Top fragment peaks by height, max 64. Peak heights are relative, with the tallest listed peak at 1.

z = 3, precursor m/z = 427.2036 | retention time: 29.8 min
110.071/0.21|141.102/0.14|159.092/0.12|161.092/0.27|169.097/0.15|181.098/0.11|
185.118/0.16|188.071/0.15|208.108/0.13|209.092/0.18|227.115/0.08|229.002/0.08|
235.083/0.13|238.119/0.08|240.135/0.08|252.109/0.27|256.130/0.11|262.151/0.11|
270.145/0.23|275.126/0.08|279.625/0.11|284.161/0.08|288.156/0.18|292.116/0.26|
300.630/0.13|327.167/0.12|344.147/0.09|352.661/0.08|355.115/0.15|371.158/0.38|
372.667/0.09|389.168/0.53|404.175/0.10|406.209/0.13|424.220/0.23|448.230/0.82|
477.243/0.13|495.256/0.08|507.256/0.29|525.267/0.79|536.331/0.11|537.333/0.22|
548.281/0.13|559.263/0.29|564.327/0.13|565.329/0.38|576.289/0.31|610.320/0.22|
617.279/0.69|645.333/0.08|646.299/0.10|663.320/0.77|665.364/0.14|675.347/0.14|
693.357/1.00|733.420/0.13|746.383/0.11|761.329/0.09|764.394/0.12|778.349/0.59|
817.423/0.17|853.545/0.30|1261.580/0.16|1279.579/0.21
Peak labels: {"y_3+": 448.230, "y_4+": 576.289, "y_5+": 663.320, "y_6+": 778.349, "b_2+": 252.109, "b_3+": 389.168, "b_5+": 617.279, "b_6++": 352.661, "y_4-NH3+": 559.263, "y_5-NH3+": 646.299, "b_2-NH3+": 235.083, "b_3-H2O+": 371.158, "b_5-NH3++": 300.630, "b_6-NH3++": 344.147, "imm H": 110.071, "imm W": 159.092}
Proposed sequence: NHHLDSQSRW, probability 99%
Molecular formula: C54H78N20O17; Calculated mass: 1278.5854 Da; Error: +2.8 ppm; Backbone bonds with an ion: 6 of 9; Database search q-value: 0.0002; Protein match: Transcription elongation regulator 1 (TCERG1, O14776); Location: 805-814; Taxon: Homo sapiens

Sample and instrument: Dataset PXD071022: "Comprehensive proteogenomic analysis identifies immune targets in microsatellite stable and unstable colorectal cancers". Sample from Homo sapiens. There was no protease digestion in this experiment. For these measurements the instrument was Orbitrap Ascend.